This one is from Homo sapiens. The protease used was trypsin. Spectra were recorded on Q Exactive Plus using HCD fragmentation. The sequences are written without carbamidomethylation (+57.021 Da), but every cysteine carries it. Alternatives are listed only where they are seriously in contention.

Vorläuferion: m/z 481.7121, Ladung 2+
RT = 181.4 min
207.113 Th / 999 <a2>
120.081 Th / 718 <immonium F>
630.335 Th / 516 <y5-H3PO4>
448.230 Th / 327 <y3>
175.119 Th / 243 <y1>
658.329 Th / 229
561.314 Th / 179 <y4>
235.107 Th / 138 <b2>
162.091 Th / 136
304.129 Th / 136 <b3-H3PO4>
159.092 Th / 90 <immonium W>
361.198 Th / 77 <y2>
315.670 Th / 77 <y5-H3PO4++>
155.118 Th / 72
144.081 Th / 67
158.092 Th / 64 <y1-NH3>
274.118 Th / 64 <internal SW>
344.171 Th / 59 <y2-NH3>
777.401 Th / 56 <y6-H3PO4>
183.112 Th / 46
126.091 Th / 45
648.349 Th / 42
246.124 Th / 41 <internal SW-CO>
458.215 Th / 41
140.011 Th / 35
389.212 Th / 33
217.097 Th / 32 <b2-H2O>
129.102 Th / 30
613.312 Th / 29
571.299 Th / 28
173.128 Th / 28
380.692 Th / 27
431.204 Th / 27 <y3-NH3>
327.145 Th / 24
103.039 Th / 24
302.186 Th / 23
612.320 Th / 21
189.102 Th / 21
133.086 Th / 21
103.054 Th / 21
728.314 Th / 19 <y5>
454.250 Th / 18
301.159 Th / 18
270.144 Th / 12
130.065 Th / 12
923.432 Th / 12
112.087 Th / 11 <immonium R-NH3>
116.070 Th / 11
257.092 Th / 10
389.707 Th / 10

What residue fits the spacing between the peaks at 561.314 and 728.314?
A gap of 167.000 fits serine (S) with phosphorylation, residue mass 166.998.

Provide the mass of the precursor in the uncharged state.
961.410 Da. Working: subtract the proton mass 1.00728 from the m/z, then multiply by 2.

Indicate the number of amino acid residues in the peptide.
7 residues in total.

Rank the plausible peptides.
SFS[Phospho]LSWR
ID confidence: confident, 99%

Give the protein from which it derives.
Ral GTPase-activating protein subunit alpha-2 (RALGAPA2, Q2PPJ7), residues 694 to 700.

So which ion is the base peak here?
You are looking at a2 at m/z 207.113, which corresponds to the first 2 residues (SF), charge 1+, minus CO.

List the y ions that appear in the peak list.
y1, y2, y3, y4 and y5.

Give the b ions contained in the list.
b2.